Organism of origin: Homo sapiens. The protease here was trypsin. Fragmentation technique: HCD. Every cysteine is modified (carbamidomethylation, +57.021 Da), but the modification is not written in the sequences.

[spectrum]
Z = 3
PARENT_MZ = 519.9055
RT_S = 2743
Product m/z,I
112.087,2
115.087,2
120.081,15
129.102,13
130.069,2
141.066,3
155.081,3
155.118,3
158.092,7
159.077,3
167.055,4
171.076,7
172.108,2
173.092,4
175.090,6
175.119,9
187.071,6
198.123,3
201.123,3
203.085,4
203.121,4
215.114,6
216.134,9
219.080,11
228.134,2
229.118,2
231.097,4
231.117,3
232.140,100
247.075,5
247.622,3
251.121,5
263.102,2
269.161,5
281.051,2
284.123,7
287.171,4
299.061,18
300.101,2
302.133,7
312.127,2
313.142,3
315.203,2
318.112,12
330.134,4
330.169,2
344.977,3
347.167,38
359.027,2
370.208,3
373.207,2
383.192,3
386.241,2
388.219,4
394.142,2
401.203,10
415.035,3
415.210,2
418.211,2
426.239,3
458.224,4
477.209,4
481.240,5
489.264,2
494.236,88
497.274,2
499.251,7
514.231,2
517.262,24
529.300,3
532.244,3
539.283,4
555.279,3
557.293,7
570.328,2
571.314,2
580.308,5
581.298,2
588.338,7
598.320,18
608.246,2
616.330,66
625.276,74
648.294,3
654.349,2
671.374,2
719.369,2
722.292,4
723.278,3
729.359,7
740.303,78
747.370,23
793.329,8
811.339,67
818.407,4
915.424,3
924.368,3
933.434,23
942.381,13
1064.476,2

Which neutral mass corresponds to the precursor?
1556.695 Da; that is (m/z − 1.00728) times 3.

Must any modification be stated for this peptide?
None.

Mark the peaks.
112.09 is immonium R-NH3, 120.08 is immonium F, 155.08 is int(AT-H2O), 158.09 is y1-NH3, 159.08 is int(AD-CO), 173.09 is int(AT), 175.09 is int(MA-CO), 175.12 is y1, 187.07 is int(AD), 198.12 is b2-H2O, 201.12 is int(EV-CO), 203.09 is int(MA), 203.12 is int(VM-CO), 215.11 is y2-NH3, 216.13 is b2, 219.08 is int(DM-CO), 229.12 is int(EV), 231.10 is int(TE), 231.12 is int(VM), 232.14 is y2, 247.08 is int(DM), 247.62 is y4^2, 263.10 is int(FD), 269.16 is b3-H2O, 284.12 is int(ATE-H2O), 287.17 is b3, 302.13 is int(ATE), 313.14 is y5^2, 318.11 is int(MAD), 347.17 is y3, 370.21 is b4-H2O, 388.22 is b4, 394.14 is int(DMF), 401.20 is int(ATEV), 477.21 is y4-NH3, 489.26 is a5, 494.24 is y4, 499.25 is b5-H2O, 514.23 is precursor-NH3^3, 517.26 is b5, 588.34 is a6, 598.32 is b6-H2O, 608.25 is y5-NH3, 616.33 is b6, 625.28 is y5, 722.29 is y6-H2O, 723.28 is y6-NH3, 729.36 is b7-H2O, 740.30 is y6, 747.37 is b7, 793.33 is y7-H2O, 811.34 is y7, 818.41 is b8, 915.42 is b9-H2O, 924.37 is y8-H2O, 933.43 is b9, 942.38 is y8, 1064.48 is b10

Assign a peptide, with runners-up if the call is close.
SKATEVMADMFDGR - very high, 98%

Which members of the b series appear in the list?
b2, b3, b4, b5, b6, b7, b8, b9 and b10.

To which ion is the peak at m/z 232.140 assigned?
The signal at m/z 232.140 corresponds to y2, namely the last 2 residues (GR), charge 1+.

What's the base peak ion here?
m/z 232.140 represents y2, namely the last 2 residues (GR), charge 1+.

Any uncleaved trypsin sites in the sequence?
Yes, 1: after K2.